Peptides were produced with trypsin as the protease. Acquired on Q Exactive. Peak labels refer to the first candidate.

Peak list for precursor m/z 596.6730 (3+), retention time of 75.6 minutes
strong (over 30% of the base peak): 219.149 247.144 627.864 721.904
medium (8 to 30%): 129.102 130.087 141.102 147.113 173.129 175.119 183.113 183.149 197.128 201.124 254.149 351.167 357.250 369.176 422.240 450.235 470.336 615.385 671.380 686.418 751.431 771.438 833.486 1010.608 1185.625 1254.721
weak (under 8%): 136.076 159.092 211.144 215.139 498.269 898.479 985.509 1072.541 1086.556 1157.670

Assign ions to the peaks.
147.113 (y1 +K); 357.250 (y3 +PL); 470.336 (y4 +L); 1010.608 (y9); 1157.670 (y10 +F); 1254.721 (y11 +P); 627.864 (y11^2); 671.380 (y12^2 +S); 721.904 (y13^2 +T); 771.438 (y14^2 +V); 247.144 (b2 +VF); 129.102 (y1-H2O); 130.087 (y1-NH3); 219.149 (a2); 173.129 (VT-CO internal); 183.113 (VT-H2O internal); 183.149 (LP-CO internal); 201.124 (VT internal); 211.144 (LP internal)

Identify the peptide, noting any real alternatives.
VFVTSPFSARPELPLK
Certainty: confident

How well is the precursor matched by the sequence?
The calculated m/z is 596.6733, so the error is -0.6 ppm.